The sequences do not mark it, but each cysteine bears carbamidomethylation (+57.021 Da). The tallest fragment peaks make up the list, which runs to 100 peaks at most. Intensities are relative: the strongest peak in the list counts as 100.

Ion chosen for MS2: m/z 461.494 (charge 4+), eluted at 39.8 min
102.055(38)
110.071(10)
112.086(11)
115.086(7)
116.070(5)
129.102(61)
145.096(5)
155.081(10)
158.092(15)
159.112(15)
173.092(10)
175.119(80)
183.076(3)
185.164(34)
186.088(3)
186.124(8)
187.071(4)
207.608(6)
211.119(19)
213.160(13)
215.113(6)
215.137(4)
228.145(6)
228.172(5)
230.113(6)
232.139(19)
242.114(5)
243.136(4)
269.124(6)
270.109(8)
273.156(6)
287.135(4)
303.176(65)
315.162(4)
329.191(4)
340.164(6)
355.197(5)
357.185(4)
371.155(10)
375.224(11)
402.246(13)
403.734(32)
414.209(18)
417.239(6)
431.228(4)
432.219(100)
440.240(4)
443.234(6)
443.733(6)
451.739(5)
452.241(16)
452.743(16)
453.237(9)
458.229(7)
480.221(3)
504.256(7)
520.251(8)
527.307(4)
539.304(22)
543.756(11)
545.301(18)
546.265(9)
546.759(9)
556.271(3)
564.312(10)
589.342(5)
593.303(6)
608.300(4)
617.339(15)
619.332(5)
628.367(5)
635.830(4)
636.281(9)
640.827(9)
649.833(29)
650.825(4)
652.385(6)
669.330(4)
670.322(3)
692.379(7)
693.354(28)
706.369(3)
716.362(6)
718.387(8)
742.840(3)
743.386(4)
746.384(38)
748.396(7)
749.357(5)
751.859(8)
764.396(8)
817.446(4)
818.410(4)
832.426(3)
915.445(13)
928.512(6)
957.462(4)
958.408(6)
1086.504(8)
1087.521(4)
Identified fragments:
175.119 → y1 +R
232.139 → y2 +G
303.176 → y3 +A
432.219 → y4 +E
545.301 → y5 +I
273.156 → y5^2
818.410 → y8 +GSE
915.445 → y9 +P
458.229 → y9^2
608.300 → y12^2 +DGK
751.859 → y15^2 +GET
213.160 → b2 +LV
628.367 → b6
743.386 → b7 +D
928.512 → b9 +GK
649.833 → b13^2
706.369 → b14^2 +I
158.092 → y1-NH3
215.113 → y2-NH3
414.209 → y4-H2O
207.608 → y4-H2O^2
742.840 → y15-H2O^2
640.827 → b13-H2O^2
185.164 → a2
155.081 → int. PG
186.124 → int. KG
187.071 → int. GE
228.172 → int. VK
242.114 → int. PGS
371.155 → int. PGSE
102.055 → imm(E)
112.086 → imm(R-NH3)
Top hit: LVKGETDGKPGSEIEAGR (confidence 99%)
Chemical formula: C77H131N23O29; Monoisotopic mass: 1841.9483 Da; Share of listed intensity explained: 48%; Neutral mass: 1841.947 Da; Stretches of unproven order: L1-V2, G4-T6, G8-K9, G11-E13

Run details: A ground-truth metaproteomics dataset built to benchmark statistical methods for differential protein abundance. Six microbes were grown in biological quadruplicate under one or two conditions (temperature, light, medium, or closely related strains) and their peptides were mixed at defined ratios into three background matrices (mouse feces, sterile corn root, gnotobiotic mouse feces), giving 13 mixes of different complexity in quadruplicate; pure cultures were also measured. Digestion: trypsin. Instrument = Orbitrap Exploris 480; fragmentation = HCD.